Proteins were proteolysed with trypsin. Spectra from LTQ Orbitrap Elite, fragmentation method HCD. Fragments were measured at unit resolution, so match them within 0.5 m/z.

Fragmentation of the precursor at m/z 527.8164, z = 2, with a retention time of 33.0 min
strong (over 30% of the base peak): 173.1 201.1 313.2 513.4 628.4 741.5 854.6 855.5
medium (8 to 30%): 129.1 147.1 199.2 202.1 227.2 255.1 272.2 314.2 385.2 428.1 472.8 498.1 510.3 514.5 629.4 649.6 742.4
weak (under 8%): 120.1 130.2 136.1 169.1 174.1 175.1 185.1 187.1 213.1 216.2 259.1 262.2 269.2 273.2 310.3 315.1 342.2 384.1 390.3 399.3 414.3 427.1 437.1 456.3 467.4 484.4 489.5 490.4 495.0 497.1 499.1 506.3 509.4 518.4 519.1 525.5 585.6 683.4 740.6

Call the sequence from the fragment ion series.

The uncharged mass of the precursor at m/z 527.8164 (2+) is 1053.618 Da.

y ladder, read from the C-terminal end, beginning with water plus a proton (19.018):
y1 175.1: +156.1 = R
y2 272.2: +97.1 = P
y3 385.2: +113.0 = L/I
y4 456.3: +71.1 = A
y5 513.4: +57.1 = G
y6 628.4: +115.0 = D
y7 741.5: +113.1 = L/I
y8 854.6: +113.1 = L/I
Last y -> MH+ (whole peptide): 200.0 = a gap that may be A + E, or C + P, or L/I + S, or T + V (this step gives no order)

Reading, N- to C-terminus: [200.0]LLDGALPR (unresolved stretches are given as masses). Mass does not tell L from I, so L stands for either.

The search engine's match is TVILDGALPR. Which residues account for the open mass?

200.0 Da is TV, whose residues add up to 200.116.
The whole peptide comes to 1053.618 Da, against 1053.618 measured.

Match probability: 99%
Labelled peaks: a2 173.1; y1 175.1; b2 201.1; y2-NH3 255.1; y2 272.2; y3 385.2; a4 399.3; y8 2+ 428.1; y4 456.3; y5 513.4; y5 iso1 514.5; y6 628.4; y6 iso1 629.4; y7 741.5; y7 iso1 742.4; y8 854.6; y8 iso1 855.5